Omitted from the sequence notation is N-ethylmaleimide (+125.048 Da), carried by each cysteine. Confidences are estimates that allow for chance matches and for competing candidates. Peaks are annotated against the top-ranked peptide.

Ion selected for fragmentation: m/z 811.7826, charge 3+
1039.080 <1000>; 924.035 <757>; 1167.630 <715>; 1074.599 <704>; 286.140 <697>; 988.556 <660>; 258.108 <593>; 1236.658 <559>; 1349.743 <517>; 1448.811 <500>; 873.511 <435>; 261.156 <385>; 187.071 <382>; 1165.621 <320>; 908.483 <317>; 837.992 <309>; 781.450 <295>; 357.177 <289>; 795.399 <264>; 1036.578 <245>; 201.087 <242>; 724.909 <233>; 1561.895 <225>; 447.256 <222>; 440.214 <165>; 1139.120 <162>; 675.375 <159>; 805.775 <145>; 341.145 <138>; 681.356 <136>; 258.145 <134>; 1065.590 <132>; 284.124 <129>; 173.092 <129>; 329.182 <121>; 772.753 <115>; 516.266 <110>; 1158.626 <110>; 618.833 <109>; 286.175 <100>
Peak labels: 1039.080 = y19^2 | 924.035 = y17^2 | 1167.630 = y22^2 | 1074.599 = y20^2 | 286.140 = b3 | 988.556 = y18^2 | 258.108 = internal-GEA | 1236.658 = y11 | 1349.743 = y12 | 1448.811 = y13 | 873.511 = y16^2 | 261.156 = y2 | 187.071 = internal-GE | 1165.621 = y10 | 908.483 = y8 | 837.992 = y15^2 | 781.450 = y14^2 | 357.177 = b4 | 795.399 = y7 | 1036.578 = y9 | 201.087 = internal-EA | 724.909 = y13^2 | 1561.895 = y14 | 447.256 = y4 | 440.214 = b5-H2O | 1139.120 = y21^2 | 675.375 = y12^2 | 805.775 = precursor-H2O^3 | 681.356 = y6 | 258.145 = a3 | 1065.590 = y20-H2O^2 | 173.092 = internal-AT | 329.182 = a4 | 1158.626 = y22-H2O^2 | 618.833 = y11^2 | 286.175 = internal-TAL
Best match: VGEATETALIVLAEKLNSFSVNK (99%)
PTMs: none | Intensity explained: 96% | Backbone bonds with an ion: 19 of 22 | From protein: Calcium-transporting ATPase sarcoplasmic/endoplasmic reticulum type (SERCA, P22700) | Location: 437-459 | Taxon: Drosophila melanogaster | Precursor neutral mass: 2432.326 Da | Order taken from the database: S18-F19, S20-V21, N22-K23

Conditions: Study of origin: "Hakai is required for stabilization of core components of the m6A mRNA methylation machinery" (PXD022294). The sample was sourced from Drosophila melanogaster. Recorded for this sample: strain: S2R+; material: cells; genotype: control knockdown (lacZ dsRNA). The proteins were cleaved with trypsin. Setup: Q Exactive Plus, HCD.